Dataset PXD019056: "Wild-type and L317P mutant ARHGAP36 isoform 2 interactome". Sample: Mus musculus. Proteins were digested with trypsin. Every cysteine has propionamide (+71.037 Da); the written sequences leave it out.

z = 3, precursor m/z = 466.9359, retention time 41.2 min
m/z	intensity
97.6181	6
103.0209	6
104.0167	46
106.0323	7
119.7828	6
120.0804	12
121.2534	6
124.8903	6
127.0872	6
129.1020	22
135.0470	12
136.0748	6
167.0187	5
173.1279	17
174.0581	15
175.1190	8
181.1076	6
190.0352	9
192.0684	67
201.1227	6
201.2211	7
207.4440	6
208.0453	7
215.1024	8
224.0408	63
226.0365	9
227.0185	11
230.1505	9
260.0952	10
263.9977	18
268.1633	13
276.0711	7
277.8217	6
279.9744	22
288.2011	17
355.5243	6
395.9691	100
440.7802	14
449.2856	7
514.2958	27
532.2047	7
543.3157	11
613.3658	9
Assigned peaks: 514.2958 is y4, 288.2011 is y2, 543.3157 is y10++, 613.3658 is y5, 175.1190 is y1, 215.1024 is b2
Ranking:
1. (ac)-ATVAATTKVPEIR (prob. 0.90)
Chemical formula: C61H107N17O20
Precursor error: -1.4 ppm
Explained intensity: 12%
Cleavages seen: 6 of 12
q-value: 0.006
Protein match: RuvB-like 2 (Ruvbl2, Q9WTM5)
Organism: Mus musculus
Measured neutral mass: 1397.786 Da